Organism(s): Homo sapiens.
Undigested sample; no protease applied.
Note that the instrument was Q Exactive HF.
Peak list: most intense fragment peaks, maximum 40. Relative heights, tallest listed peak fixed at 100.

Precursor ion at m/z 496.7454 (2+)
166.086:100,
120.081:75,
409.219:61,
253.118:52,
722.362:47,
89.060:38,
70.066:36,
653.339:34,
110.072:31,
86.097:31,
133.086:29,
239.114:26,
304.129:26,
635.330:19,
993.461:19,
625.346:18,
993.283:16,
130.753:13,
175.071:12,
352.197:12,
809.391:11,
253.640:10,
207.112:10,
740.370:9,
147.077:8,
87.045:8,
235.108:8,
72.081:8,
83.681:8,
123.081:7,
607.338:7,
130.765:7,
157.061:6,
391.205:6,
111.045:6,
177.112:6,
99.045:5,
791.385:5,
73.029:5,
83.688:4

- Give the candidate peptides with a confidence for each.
  HTIGPFSSF
How sure: 99%

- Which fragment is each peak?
  y1 = 166.09, y2 = 253.12, b2 = 239.11, b3 = 352.20, b4 = 409.22, b5(2+) = 253.64, b6 = 653.34, b7 = 740.37, y2-H2O = 235.11, b4-H2O = 391.21, b6-H2O = 635.33, b7-H2O = 722.36, b8-H2O = 809.39, a6 = 625.35, int(SS-CO) = 147.08, int(SS-H2O) = 157.06, int(SS) = 175.07, Imm-P = 70.07, Imm-L/I = 86.10, Imm-H = 110.07, Imm-F = 120.08

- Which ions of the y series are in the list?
  y1 and y2.